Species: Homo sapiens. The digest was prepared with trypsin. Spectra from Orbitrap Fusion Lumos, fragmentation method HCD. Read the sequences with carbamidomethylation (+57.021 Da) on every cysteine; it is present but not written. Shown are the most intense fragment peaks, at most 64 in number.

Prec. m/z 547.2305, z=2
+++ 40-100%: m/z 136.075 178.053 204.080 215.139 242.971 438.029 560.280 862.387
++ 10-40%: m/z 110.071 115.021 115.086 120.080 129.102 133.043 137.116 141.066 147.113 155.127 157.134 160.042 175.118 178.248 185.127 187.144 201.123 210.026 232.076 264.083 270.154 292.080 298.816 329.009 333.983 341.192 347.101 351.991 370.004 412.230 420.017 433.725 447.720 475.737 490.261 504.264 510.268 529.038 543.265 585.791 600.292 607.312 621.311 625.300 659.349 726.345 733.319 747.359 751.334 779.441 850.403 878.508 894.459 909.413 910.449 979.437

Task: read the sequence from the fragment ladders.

The precursor m/z of 547.2305 at charge 2+ translates to a neutral mass of 1092.446 Da.

y series, C-terminal end first, starting from the mass of water plus a proton (19.018):
y1 155.127: +136.109 = K(+8.01)
y2 270.154: +115.027 = D
y3 341.192: +71.038 = A
y4 412.230: +71.038 = A
y5 543.265: +131.035 = M
y6 600.292: +57.027 = G
y7 747.359: +147.067 = F
y8 862.387: +115.028 = D
Intact peptide (MH+) less the final y ion: 231.07 = maybe A + C(+57.02); order not shown

b series, read from the N-terminus, beginning at a proton (1.007):
b2 232.076: +231.069 = maybe A + C(+57.02); order not shown
b3 347.101: +115.025 = D

Reading, N- to C-terminus: <231.069>DFGMAADK(+8.01) (unresolved stretches are given as masses).

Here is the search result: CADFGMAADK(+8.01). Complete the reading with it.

- C(+57.02)A: calculated 231.068, observed 231.069
Its calculated mass is 1092.446 Da, and the precursor gives 1092.446.

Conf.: 99%
Annotated peaks: 204.080 -> a2 | 862.387 -> y8 | 600.292 -> y6 | 120.080 -> Imm-F | 747.359 -> y7 | 133.043 -> a1 | 347.101 -> b3 | 137.116 -> y1-H2O | 232.076 -> b2 | 341.192 -> y3 | 543.265 -> y5 | 155.127 -> y1 | 412.230 -> y4 | 270.154 -> y2